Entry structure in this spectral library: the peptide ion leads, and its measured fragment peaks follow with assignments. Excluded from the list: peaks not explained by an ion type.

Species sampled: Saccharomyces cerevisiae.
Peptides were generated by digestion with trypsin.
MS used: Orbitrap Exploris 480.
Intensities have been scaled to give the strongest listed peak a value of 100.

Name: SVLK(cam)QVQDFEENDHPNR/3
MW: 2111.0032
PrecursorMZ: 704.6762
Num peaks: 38
101.0713 11 imm Q
102.0555 15 imm E
110.0716 24 imm H
120.0810 47 imm F
159.1131 78 a2
169.0982 25 b2-18
175.1187 27 y1
187.1076 55 b2
262.1405 35 y4^2
282.1816 21 b3-18
386.2140 100 y3
427.2655 15 internal LK(cam)Q
432.1904 17 y7-18^2
496.7100 12 y8-18^2
523.2707 62 y4
579.2507 25 y9^2
613.3666 37 b5
638.3030 17 y5
642.6393 28 y15^3
691.7858 20 y11-18^2
699.0057 27 prec-17^3
700.7985 27 y11^2
712.4418 18 b6
735.3172 13 y6-17
750.3354 22 y12^2
752.3513 45 y6
805.8521 23 y13-17^2
814.3557 22 y13^2
881.3879 49 y7
906.9148 35 y14^2
955.5229 41 b8
963.4561 33 y15^2
1010.4291 41 y8
1157.4974 23 y9
1272.5082 30 y10
1400.5692 17 y11
1499.6364 17 y12
1589.7347 14 b13
Posterior probability: 90%

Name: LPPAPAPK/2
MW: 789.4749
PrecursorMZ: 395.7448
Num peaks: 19
129.1025 5 y1-18
130.0857 2 y1-17
141.1023 3 internal PA-28
147.1129 2 y1
169.0971 11 internal PA
183.1493 32 a2
211.1439 11 b2
226.1559 5 y2-18
244.1658 26 y2
266.1497 7 internal PPA
290.6754 10 y6^2
337.1879 16 internal PAPA
339.2025 68 y7^2
412.2552 36 y4
434.2393 13 internal PPAPA
483.2933 9 y5
547.3241 2 b6
580.3448 100 y6
677.4003 16 y7
Posterior probability: 99%

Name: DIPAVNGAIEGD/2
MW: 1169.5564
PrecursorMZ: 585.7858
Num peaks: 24
102.0550 32 imm E
116.0348 6 y1-18
134.0447 91 y1
141.1026 15 internal PA-28
169.0608 9 internal EG-18
169.0976 26 internal PA
173.0560 9 y2-18
187.0713 6 internal EG
191.0660 71 y2
201.1233 100 a2
229.1185 15 b2
243.1084 20 internal NGA
243.1357 15 internal IE
268.1657 27 internal PAV
302.0981 22 y3-18
320.1082 11 y3
326.1708 7 b3
356.1914 7 internal NGAI
382.2087 17 internal PAVN
397.2058 10 b4
439.2267 8 internal PAVNG
510.2670 46 internal PAVNGA
738.3781 19 b8
942.4508 9 y10
Posterior probability: 99%